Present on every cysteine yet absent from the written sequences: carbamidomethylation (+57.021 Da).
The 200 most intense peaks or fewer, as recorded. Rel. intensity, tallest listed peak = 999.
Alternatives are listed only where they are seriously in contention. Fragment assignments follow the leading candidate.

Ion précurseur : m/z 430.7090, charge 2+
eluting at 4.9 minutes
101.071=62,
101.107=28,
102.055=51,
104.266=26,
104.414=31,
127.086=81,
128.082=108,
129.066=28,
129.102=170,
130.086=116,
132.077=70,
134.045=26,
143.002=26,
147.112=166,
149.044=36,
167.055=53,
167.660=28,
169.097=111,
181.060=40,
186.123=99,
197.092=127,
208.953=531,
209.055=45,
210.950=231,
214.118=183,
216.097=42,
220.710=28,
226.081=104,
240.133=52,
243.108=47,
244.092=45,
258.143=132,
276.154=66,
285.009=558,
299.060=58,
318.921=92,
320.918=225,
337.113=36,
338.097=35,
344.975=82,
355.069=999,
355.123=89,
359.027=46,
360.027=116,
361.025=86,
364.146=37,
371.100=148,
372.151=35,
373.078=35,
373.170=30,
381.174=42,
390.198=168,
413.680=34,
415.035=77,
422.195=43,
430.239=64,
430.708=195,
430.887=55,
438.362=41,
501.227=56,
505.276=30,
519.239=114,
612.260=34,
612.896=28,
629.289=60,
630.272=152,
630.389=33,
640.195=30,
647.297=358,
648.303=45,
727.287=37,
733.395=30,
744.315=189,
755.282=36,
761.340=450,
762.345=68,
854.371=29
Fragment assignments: y1+ +K at 147.11; y2+ +E at 276.15; y3+ +N at 390.20; y4+ +E at 519.24; y5+ +Q at 647.30; y6+ +N at 761.34; y6++ at 381.17; b2+ +VN at 214.12; y1-H2O+ at 129.10; y1-NH3+ at 130.09; y2-H2O+ at 258.14; y3-NH3+ at 373.17; y4-H2O+ at 501.23; y5-H2O+ at 629.29; y5-NH3+ at 630.27; y6-NH3+ at 744.32; b2-NH3+ at 197.09; a2+ at 186.12; prec-NH3++ at 422.20; prec++ at 430.71; NQE internal at 372.15; imm(Q) at 101.07; imm(K) at 101.11; imm(E) at 102.06; y5+ isotope at 648.30; y6+ isotope at 762.35
Peptide: VNQENEK
Conf.: near certain
Modifications: none
Elemental formula: C34H57N11O15
Calculated mass: 859.4036 Da
Precursor mass error: -0.1 ppm
Share of listed intensity explained: 39%
Bond coverage: 6 of 6
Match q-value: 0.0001
Organism: Brugia malayi
Observed mass: 859.403 Da
Residues whose order the peaks leave open: none

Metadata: The sample material stems from Brugia malayi. The study maps N-linked glycosylation sites across the proteome of the filarial parasite Brugia malayi at three host stages: adult female worms, adult male worms and microfilariae. Tryptic peptides were deglycosylated with PNGase F in 18O water, either without enrichment (total) or after Fbs1-GYR enrichment of N-glycopeptides. Each stage sample was a pooled lysate analysed in technical triplicate. Recorded for this sample: material: whole worms; time: adult male; treatment: PNGase F deglycosylation in 18O water; extract: total tryptic peptides (no enrichment). Digestion enzyme: trypsin. Spectrometer: Q Exactive.